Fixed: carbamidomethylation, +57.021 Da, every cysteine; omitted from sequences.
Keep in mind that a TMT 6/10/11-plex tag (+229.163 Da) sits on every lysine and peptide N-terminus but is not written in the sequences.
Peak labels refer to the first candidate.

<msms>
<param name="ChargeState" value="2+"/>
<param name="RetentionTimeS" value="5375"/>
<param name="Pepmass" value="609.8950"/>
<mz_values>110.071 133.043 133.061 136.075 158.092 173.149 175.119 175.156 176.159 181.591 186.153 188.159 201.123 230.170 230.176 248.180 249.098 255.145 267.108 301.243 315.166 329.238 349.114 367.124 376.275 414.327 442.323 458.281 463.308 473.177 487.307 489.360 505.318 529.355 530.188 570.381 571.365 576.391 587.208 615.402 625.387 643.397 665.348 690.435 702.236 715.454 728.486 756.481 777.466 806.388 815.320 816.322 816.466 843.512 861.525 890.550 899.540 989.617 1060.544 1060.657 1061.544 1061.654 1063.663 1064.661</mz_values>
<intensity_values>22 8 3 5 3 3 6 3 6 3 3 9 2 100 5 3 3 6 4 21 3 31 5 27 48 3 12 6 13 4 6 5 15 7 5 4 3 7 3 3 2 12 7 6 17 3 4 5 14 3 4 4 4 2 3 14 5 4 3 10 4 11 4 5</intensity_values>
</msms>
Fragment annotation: 230.170 [whole tag]; 301.243 [a(1)]; 315.166 [internal ISN]; 329.238 [b(1)]; 376.275 [y(1)]; 414.327 [a(2)]; 442.323 [b(2)]; 463.308 [y(2)]; 529.355 [b(3)]; 576.391 [y(3)]; 615.402 [a(4)]; 625.387 [b(4)-H2O]; 643.397 [b(4)]; 690.435 [y(4)]; 728.486 [a(5)]; 756.481 [b(5)]; 777.466 [y(5)]; 843.512 [b(6)]; 890.550 [y(6)]
Putative IDs: {"VISNLSK": "confident, 99%"}
PTMs: only the fixed ones; Monoisotopic mass: 1217.7749 Da; Intensity explained: 53%; Backbone bonds with an ion: 6 of 6; Residues the ladder does not order: none

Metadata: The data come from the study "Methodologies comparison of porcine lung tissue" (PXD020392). The origin of the sample is Sus scrofa domesticus. Sample details: material: lung tissue; tmt mix: control and hydrogen sulfide inhalation lung samples; fraction: fraction 4. Digestion of the proteins employed trypsin. Instrument used: Orbitrap Fusion Lumos. Fragmentation used: HCD.